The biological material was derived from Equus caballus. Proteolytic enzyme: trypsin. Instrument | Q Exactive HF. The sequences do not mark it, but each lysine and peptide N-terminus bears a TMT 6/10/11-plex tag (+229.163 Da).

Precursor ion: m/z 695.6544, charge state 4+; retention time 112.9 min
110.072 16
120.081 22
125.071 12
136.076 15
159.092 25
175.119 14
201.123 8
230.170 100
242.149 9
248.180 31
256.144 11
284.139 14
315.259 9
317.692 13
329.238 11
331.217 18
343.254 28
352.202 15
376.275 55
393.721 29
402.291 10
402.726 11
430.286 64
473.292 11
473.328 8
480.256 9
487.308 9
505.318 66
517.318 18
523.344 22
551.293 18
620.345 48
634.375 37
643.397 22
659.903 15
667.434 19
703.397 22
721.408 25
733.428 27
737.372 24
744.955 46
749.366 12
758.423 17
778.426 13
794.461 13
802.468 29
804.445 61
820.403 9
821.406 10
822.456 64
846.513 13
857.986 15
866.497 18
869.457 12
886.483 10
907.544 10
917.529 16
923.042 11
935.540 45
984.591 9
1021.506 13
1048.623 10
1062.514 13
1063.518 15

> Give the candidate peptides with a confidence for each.
LYQSTLLQDGLKDLLDEK
Probability correct: 0.99

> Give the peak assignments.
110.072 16 unknown
120.081 22 unknown
125.071 12 unknown
136.076 15 Y immonium
159.092 25 unknown
175.119 14 unknown
201.123 8 unknown
230.170 100 tag ion
242.149 9 int(LQ)
248.180 31 unknown
256.144 11 unknown
284.139 14 unknown
315.259 9 a1
317.692 13 unknown
329.238 11 unknown
331.217 18 unknown
343.254 28 b1
352.202 15 unknown
376.275 55 y1
393.721 29 unknown
402.291 10 unknown
402.726 11 unknown
430.286 64 unknown
473.292 11 int(KD)
473.328 8 unknown
480.256 9 unknown
487.308 9 y2-H2O
505.318 66 y2
517.318 18 unknown
523.344 22 unknown
551.293 18 unknown
620.345 48 y3
634.375 37 b3
643.397 22 int(DGLK)
659.903 15 y7^2
667.434 19 unknown
703.397 22 b4-H2O
721.408 25 b4
733.428 27 y4
737.372 24 unknown
744.955 46 y9^2
749.366 12 unknown
758.423 17 unknown
778.426 13 unknown
794.461 13 a5
802.468 29 y10^2
804.445 61 b5-H2O
820.403 9 unknown
821.406 10 unknown
822.456 64 b5
846.513 13 y5
857.986 15 y11-NH3^2
866.497 18 y11^2
869.457 12 unknown
886.483 10 unknown
907.544 10 a6
917.529 16 b6-H2O
923.042 11 y12^2
935.540 45 b6
984.591 9 unknown
1021.506 13 unknown
1048.623 10 b7
1062.514 13 unknown
1063.518 15 unknown

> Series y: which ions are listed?
y1, y2, y3, y4, y5, y7, y9, y10, y11 and y12.